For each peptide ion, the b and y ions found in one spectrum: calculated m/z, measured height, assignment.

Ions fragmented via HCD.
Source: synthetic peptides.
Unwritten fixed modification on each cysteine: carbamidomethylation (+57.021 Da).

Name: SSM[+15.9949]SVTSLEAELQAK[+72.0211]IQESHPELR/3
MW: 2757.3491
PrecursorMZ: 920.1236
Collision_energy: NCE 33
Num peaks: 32
175.07 5 b2+
175.12 27 y1+
288.20 24 y2+
322.11 22 b3+
409.14 21 b4+
417.25 5 y3+
508.21 6 b5+
514.30 100 y4+
651.36 25 y5+
690.37 5 y11++
738.39 38 y6+
754.40 4 y12++
810.94 9 y13++
867.43 26 y7+
875.46 7 y14++
910.98 20 y15++
975.50 22 y16++
995.49 61 y8+
1032.04 10 y17++
1075.56 17 y18++
1108.57 63 y9+
1126.08 43 y19++
1175.62 4 y20++
1219.13 8 y21++
1292.63 5 b23++
1292.65 5 y22++
1308.69 51 y10+
1379.73 56 y11+
1507.79 34 y12+
1620.87 15 y13+
1749.91 10 y14+
1820.95 6 y15+

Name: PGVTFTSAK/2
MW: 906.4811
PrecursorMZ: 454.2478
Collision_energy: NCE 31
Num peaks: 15
147.11 59 y1+
155.08 86 b2+
218.15 17 y2+
254.15 46 b3+
277.15 5 y5++
305.18 21 y3+
355.20 19 b4+
405.72 1 y8++
406.23 18 y4+
553.30 19 y5+
654.35 53 y6+
690.35 9 b7+
753.41 32 y7+
761.38 7 b8+
810.44 100 y8+

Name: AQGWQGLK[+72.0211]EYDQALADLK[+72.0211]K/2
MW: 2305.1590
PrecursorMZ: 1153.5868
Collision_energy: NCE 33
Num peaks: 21
147.11 34 y1+
200.10 87 b2+
257.12 91 b3+
347.23 100 y2+
443.20 42 b4+
460.31 84 y3+
571.26 26 b5+
575.34 68 y4+
628.28 13 b6+
646.38 95 y5+
741.37 15 b7+
759.46 65 y6+
774.36 12 b13++
783.41 22 y12++
830.50 52 y7+
958.56 45 y8+
1073.58 43 y9+
1236.65 63 y10+
1365.69 73 y11+
1565.81 62 y12+
1735.91 69 y14+

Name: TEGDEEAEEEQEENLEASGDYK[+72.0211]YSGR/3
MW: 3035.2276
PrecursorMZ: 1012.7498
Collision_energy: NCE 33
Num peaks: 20
175.12 19 y1+
231.10 19 b2+
232.14 19 y2+
319.17 30 y3+
403.15 15 b4+
482.24 53 y4+
532.19 18 b5+
661.23 13 b6+
682.35 24 y5+
732.27 11 b7+
845.42 72 y6+
861.31 19 b8+
960.44 22 y7+
990.35 15 b9+
1017.46 69 y8+
1104.50 98 y9+
1119.40 12 b10+
1175.53 100 y10+
1304.58 72 y11+
1417.66 10 y12+

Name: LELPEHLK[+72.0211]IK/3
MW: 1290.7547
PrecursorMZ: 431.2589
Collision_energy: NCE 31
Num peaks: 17
147.11 25 y1+
243.13 23 b2+
260.20 8 y2+
287.20 1 y4++
355.73 7 y5++
416.73 1 b7++
420.25 5 y6++
460.31 9 y3+
468.78 100 y7++
525.32 31 y8++
573.40 13 y4+
582.31 4 b5+
589.84 5 y9++
710.46 13 y5+
839.50 11 y6+
936.55 15 y7+
1032.57 1 b8+

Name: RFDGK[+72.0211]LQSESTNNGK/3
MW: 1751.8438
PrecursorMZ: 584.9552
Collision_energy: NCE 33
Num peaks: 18
147.11 22 y1+
204.13 7 y2+
318.18 7 y3+
338.67 11 b5++
395.22 3 b6++
419.20 10 b3+
432.22 10 y4+
476.23 8 b4+
533.27 9 y5+
620.30 36 y6+
676.34 100 b5+
749.34 15 y7+
789.43 39 b6+
836.37 49 y8+
917.48 13 b7+
964.43 9 y9+
1004.52 2 b8+
1077.52 3 y10+